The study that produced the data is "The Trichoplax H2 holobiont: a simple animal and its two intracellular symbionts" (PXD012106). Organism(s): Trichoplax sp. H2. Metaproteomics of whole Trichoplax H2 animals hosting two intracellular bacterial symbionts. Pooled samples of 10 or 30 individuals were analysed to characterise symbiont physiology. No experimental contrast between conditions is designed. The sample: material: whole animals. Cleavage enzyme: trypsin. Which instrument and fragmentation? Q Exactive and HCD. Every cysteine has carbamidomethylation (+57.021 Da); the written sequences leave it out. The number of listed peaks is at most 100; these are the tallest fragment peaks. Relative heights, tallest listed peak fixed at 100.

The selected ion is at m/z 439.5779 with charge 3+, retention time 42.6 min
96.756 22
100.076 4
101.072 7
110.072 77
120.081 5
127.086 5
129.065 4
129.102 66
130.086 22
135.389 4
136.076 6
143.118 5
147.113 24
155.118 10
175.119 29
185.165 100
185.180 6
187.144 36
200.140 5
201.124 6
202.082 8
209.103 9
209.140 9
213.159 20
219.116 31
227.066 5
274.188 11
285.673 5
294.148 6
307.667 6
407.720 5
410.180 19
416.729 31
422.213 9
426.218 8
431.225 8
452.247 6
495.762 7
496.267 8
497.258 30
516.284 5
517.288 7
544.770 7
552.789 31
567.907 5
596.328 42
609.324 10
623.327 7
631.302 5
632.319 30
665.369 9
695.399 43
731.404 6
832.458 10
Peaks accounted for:
185.165: a2
110.072: H immonium
695.399: y6
596.328: y5
552.789: y10(2+)
416.729: y7(2+)
497.258: y4
175.119: y1
213.159: b2
410.180: int. NSAH
609.324: y11(2+)
832.458: y7
422.213: int. VAHN
209.103: int. AH
496.267: y9(2+) 13C
202.082: int. NS
426.218: y3
495.762: y9(2+)
452.247: y8(2+)
Interpretation: VLNSAHVVAHNR - high
Theoretical neutral mass: 1315.7109 Da
Precursor mass error: +0.7 ppm
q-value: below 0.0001
Source protein: SF4 helicase domain-containing protein (TRIADDRAFT_18685, B3RLA4)
Position in protein: 98-109